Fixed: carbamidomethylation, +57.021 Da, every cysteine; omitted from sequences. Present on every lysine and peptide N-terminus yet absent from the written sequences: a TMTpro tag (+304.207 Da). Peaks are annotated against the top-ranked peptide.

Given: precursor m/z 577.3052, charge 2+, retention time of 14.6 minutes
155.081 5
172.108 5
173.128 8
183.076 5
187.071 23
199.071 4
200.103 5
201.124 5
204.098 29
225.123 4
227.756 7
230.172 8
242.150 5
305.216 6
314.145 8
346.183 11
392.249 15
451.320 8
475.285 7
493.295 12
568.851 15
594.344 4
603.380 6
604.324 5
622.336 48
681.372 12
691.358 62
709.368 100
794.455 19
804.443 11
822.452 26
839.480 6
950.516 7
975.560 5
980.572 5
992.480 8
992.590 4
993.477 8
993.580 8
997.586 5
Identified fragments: 204.10 -> y2 +AN; 392.25 -> b1 +S; 493.30 -> b2 +T; 622.34 -> b3 +E; 709.37 -> b4 +S; 822.45 -> b5 +L; 950.52 -> b6 +Q; 187.07 -> y2-17; 314.15 -> y3-18; 475.29 -> b2-18; 604.32 -> b3-18; 691.36 -> b4-18; 804.44 -> b5-18; 594.34 -> a3; 681.37 -> a4; 794.46 -> a5; 172.11 -> int. QA-28; 173.13 -> int. SL-28; 200.10 -> int. QA; 201.12 -> int. SL; 242.15 -> int. LQ; 305.22 -> intact tag
Rank 1: STESLQAN (firm)
PTMs: only the fixed ones
Chemical formula: C41[13C]7H81N11[15N]2O19
Calculated mass: 1152.5947 Da
Precursor mass error: +1.0 ppm
Cleavages seen: 6 of 7
From protein: Large ribosomal subunit protein eL13 (RPL13, P26373)
Taxon: Homo sapiens

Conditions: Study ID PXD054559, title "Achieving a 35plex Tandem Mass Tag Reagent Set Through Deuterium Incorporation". The sample was prepared from Homo sapiens. The sample: material: cells. The protein sample was treated with trypsin for digestion. Fragmented by HCD.